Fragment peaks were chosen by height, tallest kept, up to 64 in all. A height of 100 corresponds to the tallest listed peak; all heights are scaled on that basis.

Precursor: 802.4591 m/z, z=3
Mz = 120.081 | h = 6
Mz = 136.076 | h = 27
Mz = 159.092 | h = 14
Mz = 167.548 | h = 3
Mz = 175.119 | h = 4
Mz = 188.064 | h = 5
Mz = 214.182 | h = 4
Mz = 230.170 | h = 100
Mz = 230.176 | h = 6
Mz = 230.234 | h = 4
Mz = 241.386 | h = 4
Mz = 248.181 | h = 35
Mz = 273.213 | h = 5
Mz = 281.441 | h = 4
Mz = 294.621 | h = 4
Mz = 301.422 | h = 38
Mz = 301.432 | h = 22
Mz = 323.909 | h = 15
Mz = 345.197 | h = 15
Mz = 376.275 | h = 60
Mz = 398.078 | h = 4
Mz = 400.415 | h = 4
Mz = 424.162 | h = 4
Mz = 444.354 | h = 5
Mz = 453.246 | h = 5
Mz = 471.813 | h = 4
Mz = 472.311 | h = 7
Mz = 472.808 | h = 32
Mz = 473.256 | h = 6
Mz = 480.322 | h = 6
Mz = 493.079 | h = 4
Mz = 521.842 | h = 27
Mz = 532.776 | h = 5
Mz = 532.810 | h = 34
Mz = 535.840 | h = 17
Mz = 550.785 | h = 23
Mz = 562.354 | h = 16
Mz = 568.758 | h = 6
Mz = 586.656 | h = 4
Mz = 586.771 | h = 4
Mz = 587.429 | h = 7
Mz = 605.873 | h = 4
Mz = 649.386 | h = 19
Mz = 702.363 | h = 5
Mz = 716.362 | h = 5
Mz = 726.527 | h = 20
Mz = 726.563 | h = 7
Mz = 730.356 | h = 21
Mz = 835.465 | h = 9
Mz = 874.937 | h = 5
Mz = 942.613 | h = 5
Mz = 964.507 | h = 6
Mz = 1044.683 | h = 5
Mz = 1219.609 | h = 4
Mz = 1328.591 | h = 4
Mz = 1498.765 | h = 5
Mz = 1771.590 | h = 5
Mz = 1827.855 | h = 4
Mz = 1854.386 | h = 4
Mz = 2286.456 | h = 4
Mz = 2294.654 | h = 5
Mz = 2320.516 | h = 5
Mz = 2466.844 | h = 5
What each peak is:
- y1+, 376.275
- y2+, 562.354
- y3+, 649.386
- y4+, 835.465
- y5+, 964.507
- b1+, 587.429
- b4+, 942.613
- b4++, 471.813
- b5++, 535.840
- W immonium, 159.092
- tag ion, 230.170
Suggested sequence: (tmt)-K(tmt)LQNQVNGTEWSWK(tmt) [secure, 99%]
Modified residues: a TMT 6/10/11-plex tag on the N-terminus, a TMT 6/10/11-plex tag on K1 and a TMT 6/10/11-plex tag on K14
Formula: C101[13C]12H176N25[15N]3O29
Theoretical neutral mass: 2404.3472 Da
Precursor mass error: +3.5 ppm
Share of listed intensity explained: 34%
Cleavages seen: 8 of 13
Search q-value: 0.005
Species: Mus musculus
Order not shown by the fragments: L2-N4, V6-T9

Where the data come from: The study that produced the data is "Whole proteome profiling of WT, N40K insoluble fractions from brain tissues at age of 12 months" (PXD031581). Source species: Mus musculus. Sample conditions: run type: fraction series; material: hippocampus; time: 12 months of age; extract: RIPA-insoluble fraction (8 M urea, 2% SDS); tmt mix: wild type and N40K transgenic; fraction: 30. The digesting enzyme was trypsin. MS2 spectra: HCD, acquired on Q Exactive HF.